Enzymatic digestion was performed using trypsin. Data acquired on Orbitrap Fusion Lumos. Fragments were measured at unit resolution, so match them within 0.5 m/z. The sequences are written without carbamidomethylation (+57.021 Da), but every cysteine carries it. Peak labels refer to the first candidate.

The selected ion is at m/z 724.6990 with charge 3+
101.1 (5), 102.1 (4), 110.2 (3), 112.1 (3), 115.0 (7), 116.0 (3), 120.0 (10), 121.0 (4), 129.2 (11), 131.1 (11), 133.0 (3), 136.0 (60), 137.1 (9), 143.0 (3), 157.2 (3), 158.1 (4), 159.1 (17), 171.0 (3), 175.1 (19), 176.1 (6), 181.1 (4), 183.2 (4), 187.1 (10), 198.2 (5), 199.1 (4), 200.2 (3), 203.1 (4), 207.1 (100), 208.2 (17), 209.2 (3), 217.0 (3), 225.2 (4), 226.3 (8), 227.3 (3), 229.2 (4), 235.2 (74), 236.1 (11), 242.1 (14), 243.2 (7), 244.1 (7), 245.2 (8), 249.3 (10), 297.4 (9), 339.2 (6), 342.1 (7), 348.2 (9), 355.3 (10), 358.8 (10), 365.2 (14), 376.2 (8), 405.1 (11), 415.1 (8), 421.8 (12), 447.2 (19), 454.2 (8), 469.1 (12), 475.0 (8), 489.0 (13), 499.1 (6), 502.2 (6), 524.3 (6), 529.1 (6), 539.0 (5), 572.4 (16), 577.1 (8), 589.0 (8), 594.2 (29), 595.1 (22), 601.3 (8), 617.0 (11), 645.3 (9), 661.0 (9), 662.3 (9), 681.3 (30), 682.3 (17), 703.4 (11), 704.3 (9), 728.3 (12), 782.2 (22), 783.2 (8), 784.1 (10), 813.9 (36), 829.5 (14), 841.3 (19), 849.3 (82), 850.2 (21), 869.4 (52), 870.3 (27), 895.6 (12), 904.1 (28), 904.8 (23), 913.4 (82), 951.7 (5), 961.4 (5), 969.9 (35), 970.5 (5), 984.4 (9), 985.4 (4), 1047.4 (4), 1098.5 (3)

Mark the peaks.
175.1 y1+
376.2 y3+
447.2 y4+
594.2 y5+
681.3 y6+
782.2 y7+
869.4 y8+
984.4 y9+
813.9 y14++
849.3 y15++
913.4 y16++
969.9 y17++
235.2 b2+
348.2 b3+
703.4 b6+
158.1 y1-NH3+
217.0 b2-H2O+
207.1 a2+
120.0 imm(F)
136.0 imm(Y)
682.3 y6+ isotope
783.2 y7+ isotope
870.3 y8+ isotope
985.4 y9+ isotope

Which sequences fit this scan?
AYLQARFPQLDSTSFANSR
Confidence: confident

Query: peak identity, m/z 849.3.
Peak at m/z 849.3, assigned y15++: the last 15 residues (ARFPQLDSTSFANSR), charge 2+.